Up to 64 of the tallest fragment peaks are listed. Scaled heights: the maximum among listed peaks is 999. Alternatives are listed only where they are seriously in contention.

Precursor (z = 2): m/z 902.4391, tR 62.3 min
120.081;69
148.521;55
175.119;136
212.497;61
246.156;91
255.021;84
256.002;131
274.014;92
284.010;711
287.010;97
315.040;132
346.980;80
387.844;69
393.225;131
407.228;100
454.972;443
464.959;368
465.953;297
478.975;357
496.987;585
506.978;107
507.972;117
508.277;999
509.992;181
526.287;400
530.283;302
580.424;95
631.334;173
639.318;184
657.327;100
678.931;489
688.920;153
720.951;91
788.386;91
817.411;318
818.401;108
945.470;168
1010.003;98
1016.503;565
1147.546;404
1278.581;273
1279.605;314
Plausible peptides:
  [Gln->pyro-Glu]-QLSLTMMAQWTHFAR, probability 0.99
Mods: cyclisation to pyroglutamate on the N-terminus
Molecular formula: C81H122N22O21S2
Monoisotopic mass: 1802.8596 Da
Precursor error: +2.2 ppm
Cleavages seen: 10 of 14
Measured neutral mass: 1802.864 Da
Residues whose order the peaks leave open: Q1-T5
Annotation: 120.081 [F immonium], 175.119 [y1], 246.156 [y2], 393.225 [y3], 407.228 [b4-H2O], 508.277 [b5-H2O], 526.287 [b5], 530.283 [y4], 631.334 [y5], 639.318 [b6-H2O], 657.327 [b6], 817.411 [y6], 945.470 [y7], 1016.503 [y8], 1147.546 [y9], 1278.581 [y10]

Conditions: Sampled organism(s): Homo sapiens. Proteins were proteolysed with trypsin. Fragmentation used: HCD.